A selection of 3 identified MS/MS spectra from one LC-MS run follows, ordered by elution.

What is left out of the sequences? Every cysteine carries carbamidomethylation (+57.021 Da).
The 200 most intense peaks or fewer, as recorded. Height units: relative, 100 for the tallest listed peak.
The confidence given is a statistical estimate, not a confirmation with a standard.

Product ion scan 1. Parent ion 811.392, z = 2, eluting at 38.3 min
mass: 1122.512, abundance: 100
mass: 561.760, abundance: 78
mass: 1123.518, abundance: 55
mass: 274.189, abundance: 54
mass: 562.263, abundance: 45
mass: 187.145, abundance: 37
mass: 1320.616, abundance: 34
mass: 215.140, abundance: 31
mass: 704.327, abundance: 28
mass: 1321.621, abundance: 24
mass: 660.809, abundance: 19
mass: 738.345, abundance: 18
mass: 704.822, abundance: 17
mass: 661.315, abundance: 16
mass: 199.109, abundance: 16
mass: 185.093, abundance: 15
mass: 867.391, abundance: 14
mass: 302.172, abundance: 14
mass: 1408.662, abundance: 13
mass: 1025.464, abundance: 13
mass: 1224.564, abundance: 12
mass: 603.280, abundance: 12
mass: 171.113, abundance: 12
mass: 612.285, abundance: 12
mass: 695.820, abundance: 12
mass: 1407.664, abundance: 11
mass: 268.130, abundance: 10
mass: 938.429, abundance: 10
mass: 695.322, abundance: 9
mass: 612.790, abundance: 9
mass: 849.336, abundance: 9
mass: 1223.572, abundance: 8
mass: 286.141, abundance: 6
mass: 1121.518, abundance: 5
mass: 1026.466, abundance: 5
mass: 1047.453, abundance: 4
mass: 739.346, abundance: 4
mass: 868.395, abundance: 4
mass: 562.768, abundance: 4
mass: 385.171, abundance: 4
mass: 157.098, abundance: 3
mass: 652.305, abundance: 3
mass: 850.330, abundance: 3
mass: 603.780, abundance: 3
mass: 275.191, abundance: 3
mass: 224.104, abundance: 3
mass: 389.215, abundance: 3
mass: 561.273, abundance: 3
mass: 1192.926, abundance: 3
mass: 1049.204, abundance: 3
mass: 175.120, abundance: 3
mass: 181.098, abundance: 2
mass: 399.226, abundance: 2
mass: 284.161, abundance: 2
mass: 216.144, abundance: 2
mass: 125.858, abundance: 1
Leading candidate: TLSPTPSAEGYQ[+0.9840]DVR
Estimated confidence: very high, 99%
Monoisotopic mass: 1620.7631 Da | Protein: Actin-binding LIM protein 1 (ABLIM1, O14639) | Precursor neutral mass: 1620.769 Da
Interpreted peaks: {"1122.512": "y10", "561.760": "y10²⁺", "1123.518": "y10+i", "274.189": "y2", "562.263": "y10²⁺+i", "187.145": "a2", "1320.616": "y12", "215.140": "b2", "704.327": "y13²⁺", "1321.621": "y12+i", "660.809": "y12²⁺", "738.345": "y6", "704.822": "y13²⁺+i", "661.315": "y12²⁺+i", "199.109": "int(PT)", "185.093": "int(SP)", "867.391": "y7", "302.172": "b3", "1025.464": "y9", "1224.564": "y11+i", "603.280": "y11-H2O²⁺", "171.113": "int(PT-CO)", "612.285": "y11²⁺", "695.820": "y13-NH3²⁺", "268.130": "int(SPT-H2O)", "938.429": "y8", "695.322": "y13-H2O²⁺", "612.790": "y11²⁺+i", "1223.572": "y11", "286.141": "int(SPT)", "1026.466": "y9+i", "739.346": "y6+i", "868.395": "y7+i", "562.768": "y10²⁺+2i", "385.171": "int(PSAE)", "157.098": "int(SP-CO)", "652.305": "y12-NH3²⁺", "603.780": "y11-H2O²⁺+i", "275.191": "y2+i", "389.215": "y3", "175.120": "y1", "181.098": "int(PT-H2O)", "399.226": "b4", "284.161": "b3-H2O", "216.144": "b2+i"}

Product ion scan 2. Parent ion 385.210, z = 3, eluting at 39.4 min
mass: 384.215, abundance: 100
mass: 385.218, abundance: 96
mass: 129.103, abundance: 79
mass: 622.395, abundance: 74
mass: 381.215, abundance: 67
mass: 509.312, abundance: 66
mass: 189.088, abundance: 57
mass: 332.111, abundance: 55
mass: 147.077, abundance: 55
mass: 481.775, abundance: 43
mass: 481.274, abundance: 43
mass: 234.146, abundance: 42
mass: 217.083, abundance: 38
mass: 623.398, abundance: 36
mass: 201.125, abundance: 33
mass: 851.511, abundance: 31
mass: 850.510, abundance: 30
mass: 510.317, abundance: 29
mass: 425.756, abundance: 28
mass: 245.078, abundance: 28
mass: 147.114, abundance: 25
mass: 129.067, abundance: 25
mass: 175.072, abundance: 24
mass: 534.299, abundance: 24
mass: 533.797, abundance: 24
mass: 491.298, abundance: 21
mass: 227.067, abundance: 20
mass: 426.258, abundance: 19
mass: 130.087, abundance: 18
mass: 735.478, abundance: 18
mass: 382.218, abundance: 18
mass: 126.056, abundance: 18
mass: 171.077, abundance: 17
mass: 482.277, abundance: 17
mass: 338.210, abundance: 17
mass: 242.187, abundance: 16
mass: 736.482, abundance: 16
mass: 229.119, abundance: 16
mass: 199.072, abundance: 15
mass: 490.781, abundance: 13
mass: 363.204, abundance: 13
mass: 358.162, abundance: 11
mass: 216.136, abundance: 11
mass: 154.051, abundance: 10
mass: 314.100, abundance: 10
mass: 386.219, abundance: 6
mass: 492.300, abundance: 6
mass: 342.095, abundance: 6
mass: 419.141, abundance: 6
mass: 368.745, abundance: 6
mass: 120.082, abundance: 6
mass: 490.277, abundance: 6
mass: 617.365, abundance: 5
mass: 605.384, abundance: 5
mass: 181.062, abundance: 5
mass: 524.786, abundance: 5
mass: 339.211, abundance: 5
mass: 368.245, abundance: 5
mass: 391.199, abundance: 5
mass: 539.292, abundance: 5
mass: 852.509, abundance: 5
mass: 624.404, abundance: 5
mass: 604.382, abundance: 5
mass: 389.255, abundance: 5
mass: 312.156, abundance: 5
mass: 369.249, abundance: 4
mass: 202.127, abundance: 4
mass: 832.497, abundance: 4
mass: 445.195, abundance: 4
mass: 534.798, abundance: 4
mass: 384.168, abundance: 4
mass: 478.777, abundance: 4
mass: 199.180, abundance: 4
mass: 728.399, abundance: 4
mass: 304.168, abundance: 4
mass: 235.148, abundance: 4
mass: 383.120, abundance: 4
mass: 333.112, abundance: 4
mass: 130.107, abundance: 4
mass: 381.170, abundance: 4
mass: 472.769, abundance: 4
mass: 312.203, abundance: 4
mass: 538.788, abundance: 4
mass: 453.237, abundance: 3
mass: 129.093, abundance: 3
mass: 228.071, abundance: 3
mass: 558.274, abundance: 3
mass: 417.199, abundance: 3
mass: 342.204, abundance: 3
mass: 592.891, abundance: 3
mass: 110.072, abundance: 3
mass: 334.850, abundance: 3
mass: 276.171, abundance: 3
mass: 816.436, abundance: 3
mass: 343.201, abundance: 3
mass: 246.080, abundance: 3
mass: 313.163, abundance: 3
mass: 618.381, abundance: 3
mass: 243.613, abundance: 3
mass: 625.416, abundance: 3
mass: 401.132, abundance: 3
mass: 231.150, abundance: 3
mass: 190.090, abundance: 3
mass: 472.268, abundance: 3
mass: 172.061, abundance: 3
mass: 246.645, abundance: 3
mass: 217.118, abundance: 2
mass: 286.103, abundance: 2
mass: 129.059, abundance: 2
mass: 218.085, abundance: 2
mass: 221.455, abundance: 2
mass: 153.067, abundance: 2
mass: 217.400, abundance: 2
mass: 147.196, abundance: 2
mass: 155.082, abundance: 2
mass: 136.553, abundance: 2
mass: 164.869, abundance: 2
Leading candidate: SSEDIIKFSK
Estimated confidence: very high, 99%
Monoisotopic mass: 1152.6027 Da | Protein: Actin-binding LIM protein 1 (ABLIM1, O14639) | Precursor neutral mass: 1152.608 Da
Interpreted peaks: {"129.103": "y1-H2O", "622.395": "y5", "381.215": "y3", "509.312": "y4", "189.088": "int(SE-CO)", "332.111": "int(SED)", "147.077": "a2", "481.775": "y8-NH3²⁺", "481.274": "y8-H2O²⁺", "234.146": "y2", "217.083": "int(SE)", "623.398": "y5+i", "201.125": "int(DI-CO)", "851.511": "y7+i", "850.510": "y7", "510.317": "y4+i", "425.756": "y7²⁺", "245.078": "int(ED)", "147.114": "y1", "175.072": "b2", "534.299": "y9²⁺+i", "533.797": "y9²⁺", "491.298": "y4-H2O", "227.067": "int(ED-H2O)", "426.258": "y7²⁺+i", "130.087": "y1-NH3", "735.478": "y6", "382.218": "y3+i", "482.277": "y8-NH3²⁺+i", "242.187": "int(IK)", "736.482": "y6+i", "229.119": "int(DI)", "199.072": "int(SE-H2O)", "363.204": "y3-H2O", "358.162": "int(EDI)", "216.136": "y2-H2O", "314.100": "int(SED-H2O)", "492.300": "y4-H2O+i", "419.141": "b4", "120.082": "imm(F)", "490.277": "y8²⁺", "524.786": "y9-H2O²⁺", "368.245": "y6²⁺", "852.509": "y7+2i", "624.404": "y5+2i", "604.382": "y5-H2O", "389.255": "int(IKF)", "202.127": "int(DI-CO)+i", "832.497": "y7-H2O", "445.195": "int(SEDI)", "534.798": "y9²⁺+2i", "235.148": "y2+i", "333.112": "int(SED)+i", "130.107": "y1-H2O+i", "228.071": "int(ED-H2O)+i", "342.204": "int(DII)", "276.171": "int(KF)", "246.080": "int(ED)+i", "401.132": "b4-H2O", "190.090": "int(SE-CO)+i", "246.645": "y4-NH3²⁺", "217.118": "y2-NH3", "286.103": "b3-H2O", "218.085": "int(SE)+i"}

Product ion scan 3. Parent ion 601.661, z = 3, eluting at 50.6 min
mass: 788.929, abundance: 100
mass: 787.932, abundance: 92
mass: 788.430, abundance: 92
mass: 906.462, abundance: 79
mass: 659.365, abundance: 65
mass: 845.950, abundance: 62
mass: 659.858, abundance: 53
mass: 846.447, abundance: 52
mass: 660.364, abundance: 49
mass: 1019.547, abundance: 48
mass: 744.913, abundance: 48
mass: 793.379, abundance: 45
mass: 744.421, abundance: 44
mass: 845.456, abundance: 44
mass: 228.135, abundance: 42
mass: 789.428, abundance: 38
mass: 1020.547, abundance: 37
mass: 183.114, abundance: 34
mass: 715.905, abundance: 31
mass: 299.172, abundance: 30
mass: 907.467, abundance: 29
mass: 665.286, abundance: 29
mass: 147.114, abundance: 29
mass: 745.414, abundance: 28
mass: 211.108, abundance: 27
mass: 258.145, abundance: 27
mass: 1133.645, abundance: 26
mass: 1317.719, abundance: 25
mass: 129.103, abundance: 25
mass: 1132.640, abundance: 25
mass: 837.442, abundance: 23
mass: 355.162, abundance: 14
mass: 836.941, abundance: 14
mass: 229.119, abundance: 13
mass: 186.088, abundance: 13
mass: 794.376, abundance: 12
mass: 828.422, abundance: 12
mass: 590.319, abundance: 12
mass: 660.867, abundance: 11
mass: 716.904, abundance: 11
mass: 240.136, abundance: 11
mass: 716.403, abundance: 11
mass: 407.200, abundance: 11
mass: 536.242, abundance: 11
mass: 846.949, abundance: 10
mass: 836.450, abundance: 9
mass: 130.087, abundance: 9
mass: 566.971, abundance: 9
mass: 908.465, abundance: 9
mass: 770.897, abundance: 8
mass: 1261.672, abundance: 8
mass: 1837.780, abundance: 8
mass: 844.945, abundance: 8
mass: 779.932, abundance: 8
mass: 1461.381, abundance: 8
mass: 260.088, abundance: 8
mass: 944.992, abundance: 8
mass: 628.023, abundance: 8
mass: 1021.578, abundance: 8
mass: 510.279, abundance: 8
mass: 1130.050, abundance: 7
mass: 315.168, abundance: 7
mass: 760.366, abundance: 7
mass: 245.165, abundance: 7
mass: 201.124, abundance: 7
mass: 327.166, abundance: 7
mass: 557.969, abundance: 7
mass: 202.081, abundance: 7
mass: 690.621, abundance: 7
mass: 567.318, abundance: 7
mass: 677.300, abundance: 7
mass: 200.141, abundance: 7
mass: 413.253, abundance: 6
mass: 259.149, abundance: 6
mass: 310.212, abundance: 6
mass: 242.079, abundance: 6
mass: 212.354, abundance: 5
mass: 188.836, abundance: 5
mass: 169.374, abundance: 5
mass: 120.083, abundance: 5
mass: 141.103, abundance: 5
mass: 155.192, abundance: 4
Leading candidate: LN[+0.9840]SGLGQLILKEEMEK
Estimated confidence: high, 90%
Runners-up: LNSGLGQLILKEEMEK with an M+1 precursor [very low, 10%]
Monoisotopic mass: 1801.9496 Da | Protein: Actin-binding LIM protein 1 (ABLIM1, O14639) | Precursor neutral mass: 1801.961 Da
Interpreted peaks under the best match: {"788.929": "y14²⁺+2i", "787.932": "y14²⁺", "788.430": "y14²⁺+i", "906.462": "y7", "659.365": "y11²⁺", "1019.547": "y8", "793.379": "y6", "744.421": "y13²⁺", "845.456": "y15²⁺", "228.135": "int(GLG)", "789.428": "y14²⁺+3i", "1020.547": "y8+i", "715.905": "y12²⁺", "299.172": "int(LGQ)", "907.467": "y7+i", "665.286": "y5", "147.114": "y1", "211.108": "b2-H2O", "258.145": "y2-H2O", "1133.645": "y9+i", "1317.719": "y11", "129.103": "y1-H2O", "1132.640": "y9", "837.442": "y15-NH3²⁺+i", "355.162": "b4-H2O", "836.941": "y15-NH3²⁺", "229.119": "b2", "186.088": "int(GQ)", "794.376": "y6+i", "716.904": "y12²⁺+2i", "716.403": "y12²⁺+i", "407.200": "y3", "536.242": "y4", "836.450": "y15-H2O²⁺", "130.087": "y1-NH3", "908.465": "y7+2i", "260.088": "int(N[+0.9840]SG)", "510.279": "y8²⁺", "315.168": "int(SGLG)", "201.124": "a2", "259.149": "y2-H2O+i", "242.079": "int(N[+0.9840]SG-H2O)"}

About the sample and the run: This sample is of Homo sapiens origin. Peptides were produced with trypsin as the protease. Ions fragmented via HCD.